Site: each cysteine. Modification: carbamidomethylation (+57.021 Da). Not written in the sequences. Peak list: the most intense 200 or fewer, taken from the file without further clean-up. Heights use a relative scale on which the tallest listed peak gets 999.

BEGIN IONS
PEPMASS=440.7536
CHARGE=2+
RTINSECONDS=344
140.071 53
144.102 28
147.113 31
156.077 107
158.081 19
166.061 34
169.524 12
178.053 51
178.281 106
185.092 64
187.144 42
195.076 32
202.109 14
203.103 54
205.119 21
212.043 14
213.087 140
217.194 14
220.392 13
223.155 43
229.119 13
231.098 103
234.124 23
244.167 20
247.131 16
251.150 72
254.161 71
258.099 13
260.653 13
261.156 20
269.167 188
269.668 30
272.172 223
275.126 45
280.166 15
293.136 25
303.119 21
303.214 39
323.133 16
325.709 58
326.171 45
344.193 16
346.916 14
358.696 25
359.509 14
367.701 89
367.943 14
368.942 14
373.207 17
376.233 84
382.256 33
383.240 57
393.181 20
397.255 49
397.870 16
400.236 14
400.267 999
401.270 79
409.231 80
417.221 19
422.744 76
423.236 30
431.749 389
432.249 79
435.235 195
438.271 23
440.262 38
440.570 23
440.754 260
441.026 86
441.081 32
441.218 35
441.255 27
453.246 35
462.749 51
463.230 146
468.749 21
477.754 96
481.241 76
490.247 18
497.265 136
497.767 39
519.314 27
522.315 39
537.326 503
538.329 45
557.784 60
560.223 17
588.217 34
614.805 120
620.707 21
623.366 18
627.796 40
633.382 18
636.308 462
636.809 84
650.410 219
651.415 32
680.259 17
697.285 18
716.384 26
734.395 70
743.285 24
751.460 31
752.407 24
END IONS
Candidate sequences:
1. ETIHPRK 99%
Mods: none | Chemical formula: C38H65N13O11 | Monoisotopic mass: 879.4926 Da | Error: -0.0 ppm | Order not shown by the fragments: none
Fragment matches:
* 147.113 = y1
* 203.103 = a2
* 213.087 = b2-H2O
* 223.155 = int. IH-CO
* 231.098 = b2
* 251.150 = int. IH
* 254.161 = int. PR
* 260.653 = y4-NH3++
* 269.167 = y4++
* 269.668 = y4++ isotope
* 303.214 = y2
* 325.709 = y5++
* 326.171 = b3-H2O
* 358.696 = b6-H2O++
* 367.701 = b6++
* 376.233 = y6++
* 382.256 = y3-H2O
* 383.240 = y3-NH3
* 400.267 = y3
* 401.270 = y3 isotope
* 431.749 = parent-H2O++
* 432.249 = parent-H2O++ isotope
* 440.754 = parent++
* 453.246 = a4
* 463.230 = b4-H2O
* 481.241 = b4
* 519.314 = y4-H2O
* 537.326 = y4
* 538.329 = y4 isotope
* 633.382 = y5-NH3
* 650.410 = y5
* 651.415 = y5 isotope
* 716.384 = b6-H2O
* 734.395 = b6
* 751.460 = y6

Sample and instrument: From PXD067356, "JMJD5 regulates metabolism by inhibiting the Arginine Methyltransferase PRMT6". Species listed for the study: Homo sapiens and Mus musculus. PAC digest on HILIC beads (KingFisher) with trypsin; nanoLC on 25 cm Aurora C18 column, 70 min gradient; Orbitrap Fusion Lumos, DIA mode (45 windows). Sample conditions: genotype: JMJD5 catalytically dead mutant. Proteins were cut into peptides with trypsin. Which instrument and fragmentation? Orbitrap Fusion Lumos and HCD.